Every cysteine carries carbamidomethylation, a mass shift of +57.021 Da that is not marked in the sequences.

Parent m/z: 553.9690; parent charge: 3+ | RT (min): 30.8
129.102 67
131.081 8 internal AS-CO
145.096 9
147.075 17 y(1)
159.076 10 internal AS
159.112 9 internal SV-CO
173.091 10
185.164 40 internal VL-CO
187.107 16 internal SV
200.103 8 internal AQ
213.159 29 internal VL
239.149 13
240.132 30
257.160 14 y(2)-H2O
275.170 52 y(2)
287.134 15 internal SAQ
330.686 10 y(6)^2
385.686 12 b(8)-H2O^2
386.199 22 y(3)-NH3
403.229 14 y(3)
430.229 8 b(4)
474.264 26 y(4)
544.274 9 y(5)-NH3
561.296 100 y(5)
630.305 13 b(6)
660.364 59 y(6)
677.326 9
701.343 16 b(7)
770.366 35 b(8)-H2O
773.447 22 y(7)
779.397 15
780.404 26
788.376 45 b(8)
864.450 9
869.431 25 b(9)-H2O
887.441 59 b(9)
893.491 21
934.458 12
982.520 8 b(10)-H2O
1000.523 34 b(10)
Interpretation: SKVDEAASVLVSAQKQ 0.98
PTMs: none
Molecular formula: C70H122N20O26
Theoretical neutral mass: 1658.8839 Da
Precursor error: +0.8 ppm
Intensity explained: 77%
Bonds covered: 11 of 15
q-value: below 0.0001
Observed mass: 1658.885 Da

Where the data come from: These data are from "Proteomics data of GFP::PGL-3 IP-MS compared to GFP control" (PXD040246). The sample was taken from Caenorhabditis elegans. Recorded for this sample: material: embryos; treatment: heat stress (26 °C); extract: GFP-Trap immunoprecipitation. Enzyme: trypsin. Note that the data were acquired on Orbitrap Exploris 480 with HCD fragmentation.